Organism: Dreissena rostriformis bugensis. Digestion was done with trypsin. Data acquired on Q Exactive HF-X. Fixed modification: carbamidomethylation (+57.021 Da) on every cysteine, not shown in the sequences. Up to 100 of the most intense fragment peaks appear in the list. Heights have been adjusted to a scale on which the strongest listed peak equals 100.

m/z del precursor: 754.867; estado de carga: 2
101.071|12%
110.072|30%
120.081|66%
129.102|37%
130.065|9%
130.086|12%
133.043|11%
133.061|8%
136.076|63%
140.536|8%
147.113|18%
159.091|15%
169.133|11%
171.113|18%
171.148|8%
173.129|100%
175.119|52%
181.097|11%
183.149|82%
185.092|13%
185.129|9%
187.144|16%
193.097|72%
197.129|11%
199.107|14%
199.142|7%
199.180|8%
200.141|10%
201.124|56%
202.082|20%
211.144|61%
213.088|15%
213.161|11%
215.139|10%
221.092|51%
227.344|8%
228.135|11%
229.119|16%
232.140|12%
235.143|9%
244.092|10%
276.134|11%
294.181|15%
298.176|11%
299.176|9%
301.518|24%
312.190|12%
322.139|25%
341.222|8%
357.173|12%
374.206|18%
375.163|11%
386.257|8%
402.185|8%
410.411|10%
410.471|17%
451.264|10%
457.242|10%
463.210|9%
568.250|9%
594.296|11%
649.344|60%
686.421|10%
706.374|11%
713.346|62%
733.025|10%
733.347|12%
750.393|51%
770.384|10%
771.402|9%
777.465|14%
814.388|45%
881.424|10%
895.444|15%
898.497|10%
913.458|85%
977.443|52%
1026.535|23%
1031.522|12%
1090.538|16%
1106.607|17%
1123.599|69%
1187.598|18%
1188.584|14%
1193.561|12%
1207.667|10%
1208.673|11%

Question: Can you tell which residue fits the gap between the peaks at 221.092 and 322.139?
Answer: The spacing comes out at 101.047. That corresponds to threonine (T), residue mass 101.048.

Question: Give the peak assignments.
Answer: y1 at 175.119, y5 at 713.346, y6 at 814.388, y7 at 977.443, y8 at 1090.538, y9++ at 594.296, b2 at 221.092, b3 at 322.139, y5-CH4SO at 649.344, y6-CH4SO at 750.393, y7-CH4SO at 913.458, y8-CH4SO at 1026.535, a2 at 193.097, int. TPL-H2O at 294.181, int. TPL at 312.190, int. PLY at 374.206, imm F at 120.081, imm Y at 136.076

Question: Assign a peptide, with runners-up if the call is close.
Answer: GYTPLYTPFFM[Oxidation]R (confident)

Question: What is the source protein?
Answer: serine--tRNA ligase (DPMN_004336, A0A9D4MSH3, Dreissena polymorpha), residues 219 to 230.

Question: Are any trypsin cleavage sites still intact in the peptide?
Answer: No missed cleavages.

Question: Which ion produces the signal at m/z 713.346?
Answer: The signal at m/z 713.346 is annotated y5: the last 5 residues (PFFMR), charge 1+.

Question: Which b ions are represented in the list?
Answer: b2 and b3.